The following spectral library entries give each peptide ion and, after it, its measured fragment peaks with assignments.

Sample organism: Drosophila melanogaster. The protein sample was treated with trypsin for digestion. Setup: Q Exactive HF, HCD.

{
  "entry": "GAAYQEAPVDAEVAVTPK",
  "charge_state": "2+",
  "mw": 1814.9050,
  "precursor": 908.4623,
  "peak_mz": [125.065, 126.206, 126.229, 129.066, 129.102, 136.076, 147.113, 152.477, 154.230, 155.081, 156.844, 181.098, 200.104, 207.113, 209.289, 233.128, 235.107, 240.097, 241.082, 244.166, 258.108, 274.235, 275.102, 280.710, 283.140, 292.128, 311.135, 312.118, 312.154, 318.146, 328.161, 329.145, 335.171, 341.143, 345.213, 363.168, 369.141, 382.172, 383.189, 389.187, 400.181, 415.179, 416.594, 421.171, 422.061, 422.168, 426.274, 440.177, 444.284, 446.204, 447.189, 463.236, 474.197, 475.190, 486.216, 491.221, 492.209, 494.217, 507.152, 511.217, 512.232, 515.323, 518.227, 535.145, 563.239, 563.325, 575.248, 585.282, 611.306, 612.295, 614.386, 620.269, 631.206, 646.292, 648.230, 682.342, 691.299, 718.370, 753.390, 781.407, 783.390, 814.467, 852.438, 864.446, 882.445, 929.487, 935.476, 1026.588, 1027.608, 1028.571, 1046.526, 1107.582, 1125.616, 1125.831, 1196.655, 1307.690, 1325.699, 1327.678, 1436.733, 1453.742],
  "h": [2, 2, 2, 3, 4, 40, 3, 2, 2, 12, 2, 4, 28, 8, 2, 2, 6, 2, 3, 15, 11, 2, 3, 2, 4, 20, 17, 2, 9, 6, 2, 18, 17, 2, 19, 12, 11, 8, 3, 2, 2, 2, 3, 4, 13, 3, 2, 20, 3, 4, 3, 2, 4, 2, 2, 3, 9, 2, 3, 8, 14, 12, 4, 13, 3, 2, 4, 3, 12, 2, 4, 6, 3, 3, 2, 22, 3, 4, 4, 13, 3, 9, 3, 3, 14, 9, 2, 3, 2, 3, 2, 3, 100, 2, 41, 7, 27, 2, 10, 8],
  "ann": ["", "", "", "b(2)", "y(1)-H2O", "immonium Y", "y(1)", "", "", "", "", "", "b(3)", "int AY-CO", "", "", "int AY", "int QE-H2O", "", "y(2)", "int QE", "", "", "", "", "int YQ", "int QEA-H2O", "", "int PVD", "", "", "int QEA", "a(4)", "", "y(3)", "b(4)", "", "", "", "", "", "", "", "int YQE", "", "", "y(4)-H2O", "", "y(4)", "", "", "", "b(5)-NH3", "", "", "b(5)", "int AYQE", "", "", "", "int PVDAE", "y(5)", "", "", "", "", "", "", "int PVDAEV", "", "y(6)", "b(6)", "", "", "", "", "b(7)", "y(14)-H2O++", "", "", "", "y(8)", "", "", "", "y(9)", "", "", "", "y(10)", "", "", "y(11)", "", "y(12)", "y(13)-H2O", "y(13)", "", "y(14)-NH3", "y(14)"]
}
Certainty: 0.99

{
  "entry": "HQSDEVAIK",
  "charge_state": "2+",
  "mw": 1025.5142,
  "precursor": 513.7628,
  "peak_mz": [72.081, 84.045, 84.081, 86.097, 93.045, 101.108, 102.055, 110.072, 115.087, 129.066, 129.102, 130.050, 130.086, 143.081, 147.113, 155.093, 156.077, 166.061, 167.082, 168.065, 175.119, 181.108, 194.092, 195.077, 197.128, 201.087, 209.103, 213.086, 215.138, 223.155, 228.171, 229.153, 231.097, 234.122, 241.081, 246.181, 249.098, 251.150, 259.092, 260.195, 262.130, 266.124, 272.124, 280.138, 302.751, 322.186, 327.681, 331.234, 343.197, 354.166, 357.212, 366.705, 371.191, 375.223, 380.193, 381.190, 384.223, 393.222, 409.182, 439.740, 446.260, 451.231, 463.230, 468.181, 480.258, 481.240, 491.224, 494.270, 495.184, 495.263, 496.249, 502.216, 504.260, 508.251, 509.237, 517.297, 522.266, 534.270, 552.272, 562.262, 580.272, 597.224, 621.339, 623.319, 633.298, 636.344, 651.310, 654.356, 682.297, 696.291, 734.338, 752.358, 761.408, 762.340, 767.326, 767.461, 780.353, 861.412, 879.432, 889.466],
  "h": [37, 14, 57, 48, 2, 3, 18, 91, 2, 3, 80, 2, 68, 7, 100, 5, 2, 4, 2, 2, 5, 3, 2, 7, 2, 5, 16, 9, 3, 8, 8, 2, 33, 4, 20, 72, 5, 14, 37, 5, 4, 6, 13, 5, 1, 6, 38, 3, 3, 2, 6, 2, 3, 6, 2, 3, 14, 4, 23, 5, 17, 2, 18, 2, 4, 7, 26, 2, 2, 2, 2, 2, 27, 12, 13, 45, 11, 2, 5, 20, 13, 5, 5, 2, 23, 3, 14, 33, 3, 6, 4, 4, 4, 27, 5, 9, 18, 3, 2, 2],
  "ann": ["immonium V", "immonium E-H2O", "immonium K-NH3", "immonium L/I", "", "immonium K", "immonium E", "immonium H", "", "", "y(1)-H2O", "", "y(1)-NH3", "", "y(1)", "", "", "", "", "", "", "", "", "", "", "", "", "", "", "", "", "", "", "", "", "", "b(2)-NH3", "", "", "y(2)", "", "b(2)", "", "", "", "", "", "y(3)", "", "", "", "", "", "", "", "", "", "", "", "", "", "", "", "b(4)", "", "", "", "", "", "", "", "", "", "", "", "", "", "", "", "", "", "b(5)", "", "", "", "", "", "", "", "b(6)", "", "", "y(7)", "", "b(7)", "", "", "", "", "y(8)"]
}
Certainty: 0.99

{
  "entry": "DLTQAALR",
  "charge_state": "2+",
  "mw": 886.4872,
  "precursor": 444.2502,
  "peak_mz": [63.909, 63.925, 63.974, 64.013, 66.644, 70.066, 70.659, 72.082, 73.048, 74.061, 76.428, 84.045, 84.081, 86.097, 86.979, 88.040, 91.058, 101.071, 102.092, 102.538, 119.082, 129.103, 130.064, 130.086, 136.075, 147.113, 149.045, 149.561, 154.147, 154.320, 157.133, 158.093, 167.055, 175.119, 183.113, 185.092, 185.165, 195.076, 196.241, 201.123, 201.145, 213.089, 213.158, 215.140, 217.133, 220.511, 229.119, 230.114, 234.144, 270.123, 270.667, 288.202, 291.155, 298.114, 301.573, 321.680, 329.181, 341.018, 341.823, 342.218, 359.029, 359.199, 359.239, 372.186, 376.180, 426.734, 430.276, 541.310, 558.335, 562.286, 659.384, 675.378, 696.437, 856.404, 887.889],
  "h": [2, 3, 3, 3, 2, 16, 2, 16, 5, 10, 2, 8, 12, 41, 2, 7, 2, 3, 9, 2, 4, 25, 2, 19, 2, 40, 2, 2, 2, 2, 4, 3, 2, 17, 4, 4, 11, 3, 2, 100, 2, 2, 5, 2, 2, 24, 16, 10, 3, 8, 3, 4, 8, 2, 2, 2, 2, 2, 2, 2, 25, 2, 17, 2, 2, 3, 43, 10, 26, 3, 32, 7, 2, 3, 2],
  "ann": ["", "", "", "", "", "", "", "", "", "immonium T", "", "immonium Q-NH3", "", "immonium L/I", "", "a(1)", "", "immonium Q", "", "", "", "", "", "", "", "", "", "", "", "", "", "y(1)-NH3", "", "y(1)", "", "", "", "", "", "a(2)", "", "", "", "int LT", "", "", "b(2)", "int TQ", "", "", "", "y(2)", "", "", "", "y(6)-NH3++", "", "", "", "", "", "", "y(3)", "int TQAA", "", "", "y(4)", "y(5)-NH3", "y(5)", "", "y(6)", "", "", "", ""]
}
Certainty: 0.99

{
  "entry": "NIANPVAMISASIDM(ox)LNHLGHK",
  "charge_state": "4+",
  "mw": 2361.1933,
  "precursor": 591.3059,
  "peak_mz": [163.381, 169.135, 173.128, 175.089, 183.113, 184.691, 186.087, 195.088, 197.128, 200.140, 201.122, 203.085, 212.103, 217.136, 228.097, 228.135, 246.108, 268.166, 274.145, 274.380, 282.660, 291.176, 299.171, 302.770, 311.172, 341.188, 354.215, 359.183, 382.210, 392.192, 396.195, 413.215, 415.556, 454.277, 483.254, 493.236, 510.268, 531.763, 540.768, 573.320, 608.824, 609.331, 614.813, 640.825, 644.333, 655.825, 663.348, 667.336, 676.346, 678.849, 680.368, 681.359, 687.870, 688.359, 705.379, 710.855, 719.861, 767.383, 776.403, 794.384, 811.414, 818.469, 841.928, 845.438, 877.440, 901.497, 965.498, 1016.537, 1017.516, 1080.533, 1129.615, 1216.628, 1280.641, 1374.703, 1438.688, 1662.160],
  "h": [6, 34, 11, 19, 19, 6, 6, 6, 7, 100, 6, 10, 7, 23, 7, 45, 9, 19, 6, 5, 5, 15, 22, 9, 7, 31, 7, 6, 9, 6, 5, 62, 20, 11, 6, 7, 18, 6, 17, 6, 7, 18, 6, 27, 6, 6, 10, 6, 7, 6, 27, 7, 16, 29, 28, 7, 50, 6, 9, 19, 24, 10, 7, 8, 18, 7, 7, 34, 11, 40, 6, 10, 10, 7, 7, 20],
  "ann": ["", "int PV-CO", "int IS-CO", "int AM-CO", "int IS-H2O", "", "int AN", "int GH", "int PV", "a(2)", "int IS", "int AM", "int NP", "", "int SAS-H2O", "b(2)", "int SAS", "int PVA", "", "", "", "", "b(3)", "", "int NPV", "", "", "", "int ANPV", "", "", "b(4)", "", "y(4)", "y(8)++", "b(5)-NH3", "b(5)", "y(9)-H2O++", "y(9)++", "", "y(11)-CH4SO++", "b(6)", "", "y(11)++", "", "", "b(7)-NH3", "y(12)-H2O++", "y(12)++", "", "b(7)", "", "", "y(6)-NH3", "y(6)", "y(13)-H2O++", "y(13)++", "", "y(14)++", "b(8)-NH3", "b(8)", "y(7)", "y(15)++", "y(16)-CH4SO++", "y(16)++", "y(8)-CH4SO", "y(8)", "", "", "y(9)", "y(10)-CH4SO", "", "y(11)", "", "", ""]
}
Certainty: 0.99

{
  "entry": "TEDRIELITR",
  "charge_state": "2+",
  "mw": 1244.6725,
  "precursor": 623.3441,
  "peak_mz": [86.097, 101.071, 102.056, 110.072, 112.087, 115.087, 116.071, 120.081, 129.102, 130.086, 136.076, 140.071, 144.077, 147.113, 155.954, 158.092, 175.119, 181.061, 183.114, 185.092, 199.072, 200.138, 203.103, 213.086, 218.466, 219.116, 223.107, 223.156, 226.083, 227.066, 228.135, 230.057, 231.097, 244.092, 247.111, 251.149, 253.093, 259.140, 274.114, 276.165, 279.134, 290.146, 312.178, 322.188, 346.179, 389.247, 392.117, 403.230, 410.132, 438.128, 442.158, 450.719, 450.785, 455.153, 458.273, 485.198, 502.230, 502.334, 508.300, 513.278, 514.265, 523.211, 531.288, 568.236, 574.275, 601.332, 605.271, 605.820, 613.798, 614.303, 614.829, 621.341, 631.379, 642.321, 660.330, 670.313, 686.407, 744.352, 744.466, 768.404, 773.422, 857.438, 879.467, 887.448, 899.526, 942.531, 953.524, 970.518, 973.483, 994.494, 998.565, 1001.491, 1002.518, 1015.500, 1027.568, 1028.548, 1043.568, 1053.558, 1071.568, 1107.560],
  "h": [48, 11, 4, 44, 4, 4, 5, 6, 14, 4, 16, 4, 4, 13, 4, 16, 94, 5, 4, 5, 4, 4, 25, 4, 79, 4, 11, 23, 6, 11, 5, 5, 13, 4, 15, 15, 12, 22, 4, 10, 16, 6, 4, 19, 25, 4, 5, 5, 6, 4, 4, 4, 79, 12, 4, 4, 10, 19, 100, 4, 4, 4, 14, 5, 10, 57, 5, 5, 26, 26, 28, 4, 17, 11, 44, 6, 4, 18, 16, 11, 14, 22, 4, 4, 4, 4, 4, 19, 6, 15, 18, 6, 4, 6, 6, 5, 4, 4, 12, 5],
  "ann": ["immonium L/I", "", "immonium E", "", "immonium R-NH3", "", "", "", "", "", "", "", "", "", "", "y(1)-NH3", "y(1)", "", "", "", "", "", "a(2)", "b(2)-H2O", "", "", "", "", "", "", "", "", "b(2)", "", "", "", "", "y(2)-NH3", "", "y(2)", "", "", "", "", "", "y(3)", "", "", "", "", "", "", "y(7)++", "", "", "b(4)-NH3", "b(4)", "y(4)", "y(8)++", "", "int EDRI", "", "", "", "", "", "", "", "", "", "precursor-NH3++", "", "y(5)", "", "", "", "", "b(6)", "y(6)", "", "", "b(7)", "", "", "", "a(8)", "", "b(8)", "", "", "y(8)-NH3", "", "", "", "", "", "a(9)", "b(9)-H2O", "b(9)", ""]
}
Certainty: 0.99